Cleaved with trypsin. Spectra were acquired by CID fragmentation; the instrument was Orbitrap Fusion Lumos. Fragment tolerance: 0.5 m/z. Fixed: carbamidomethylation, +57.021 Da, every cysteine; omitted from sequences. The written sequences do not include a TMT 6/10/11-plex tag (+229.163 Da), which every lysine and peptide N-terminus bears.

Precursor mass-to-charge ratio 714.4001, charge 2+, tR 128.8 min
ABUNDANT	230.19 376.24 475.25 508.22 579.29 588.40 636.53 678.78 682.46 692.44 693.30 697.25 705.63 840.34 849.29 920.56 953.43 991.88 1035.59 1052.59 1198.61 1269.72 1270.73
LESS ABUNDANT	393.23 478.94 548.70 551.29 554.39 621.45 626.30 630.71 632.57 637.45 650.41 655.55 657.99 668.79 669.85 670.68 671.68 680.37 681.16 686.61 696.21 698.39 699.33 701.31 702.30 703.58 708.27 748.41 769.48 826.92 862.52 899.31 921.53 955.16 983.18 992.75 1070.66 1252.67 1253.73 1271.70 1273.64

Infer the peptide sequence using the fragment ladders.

Precursor m/z 714.4001, charge 2+, neutral mass 1426.786 Da.

y ions in order from the C-terminus, measured from water plus a proton (19.018):
y1 376.24: +357.22 = K(+229.16)
y2 475.25: +99.01 = V
y3 588.40: +113.15 = L/I
y4 748.41: +160.01 = C(+57.02)
y5 849.29: +100.88 = T
y6 920.56: +71.27 = A
y7 1035.59: +115.03 = D
Gap from the last y ion to MH+: 392.20 = Y with the terminal +229.16

Series: b; read from: N-terminus; start: a proton (1.007):
b1 393.23: +392.22 = Y with the terminal +229.16
b2 508.22: +114.99 = D
b3 579.29: +71.07 = A
b4 680.37: +101.08 = T
b5 840.34: +159.97 = C(+57.02)
b6 953.43: +113.09 = L/I
b7 1052.59: +99.16 = V
From the final b ion to the full peptide (MH+, water subtracted): 357.19 = K(+229.16)

Result: YDATCLVK, 1426.790 Da (calculated). Telling L from I takes more than these masses.

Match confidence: confident, 99%
Identified fragments: 376.24 = y1, 475.25 = y2, 588.40 = y3, 748.41 = y4, 849.29 = y5, 920.56 = y6, 1035.59 = y7, 393.23 = b1, 508.22 = b2, 579.29 = b3, 680.37 = b4, 840.34 = b5, 953.43 = b6, 1052.59 = b7, 551.29 = a3, 705.63 = precursor-H2O++, 921.53 = y6 isotope